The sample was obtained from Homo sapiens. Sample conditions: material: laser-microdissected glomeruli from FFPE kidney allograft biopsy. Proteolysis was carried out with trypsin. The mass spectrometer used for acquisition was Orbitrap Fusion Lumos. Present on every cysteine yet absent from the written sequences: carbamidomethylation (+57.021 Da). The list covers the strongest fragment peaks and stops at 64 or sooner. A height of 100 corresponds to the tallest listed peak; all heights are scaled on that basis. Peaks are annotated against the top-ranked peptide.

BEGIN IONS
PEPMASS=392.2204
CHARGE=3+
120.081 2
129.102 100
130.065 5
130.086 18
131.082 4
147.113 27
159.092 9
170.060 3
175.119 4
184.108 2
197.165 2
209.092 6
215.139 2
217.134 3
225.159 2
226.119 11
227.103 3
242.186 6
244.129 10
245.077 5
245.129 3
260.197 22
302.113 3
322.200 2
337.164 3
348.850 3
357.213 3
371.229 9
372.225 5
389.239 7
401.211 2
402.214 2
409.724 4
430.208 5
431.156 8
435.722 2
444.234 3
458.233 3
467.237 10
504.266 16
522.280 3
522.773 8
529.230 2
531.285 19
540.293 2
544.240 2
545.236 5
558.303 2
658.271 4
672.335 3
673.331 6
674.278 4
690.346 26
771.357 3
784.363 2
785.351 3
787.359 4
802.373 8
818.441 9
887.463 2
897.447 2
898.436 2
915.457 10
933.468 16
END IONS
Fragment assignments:
m/z 147.113: y1 +K
m/z 260.197: y2 +L
m/z 389.239: y3 +E
m/z 504.266: y4 +D
m/z 690.346: y5 +W
m/z 818.441: y6 +K
m/z 409.724: y6^2
m/z 933.468: y7 +D
m/z 467.237: y7^2
m/z 531.285: y8^2 +K
m/z 242.186: b2 +LK
m/z 357.213: b3 +D
m/z 915.457: b7
m/z 458.233: b7^2
m/z 129.102: y1-H2O
m/z 130.086: y1-NH3
m/z 371.229: y3-H2O
m/z 672.335: y5-H2O
m/z 337.164: y5-NH3^2
m/z 401.211: y6-NH3^2
m/z 522.280: y8-H2O^2
m/z 522.773: y8-NH3^2
m/z 225.159: b2-NH3
m/z 897.447: b7-H2O
m/z 898.436: b7-NH3
m/z 887.463: a7
m/z 244.129: internal-KD
m/z 245.077: internal-DE
m/z 302.113: internal-WD
m/z 372.225: internal-KDK
m/z 430.208: internal-DKW
m/z 431.156: internal-WDE
m/z 544.240: internal-WDEL
m/z 545.236: internal-DKWD
m/z 558.303: internal-KDKW
m/z 159.092: imm W
Peptide call: LKDKWDELK
ID confidence: 0.99
PTMs: none; Monoisotopic mass: 1173.6394 Da; Precursor error: -0.0 ppm; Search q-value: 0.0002; Protein: Podocalyxin (PODXL, O00592); Location: 428-436; Species: Homo sapiens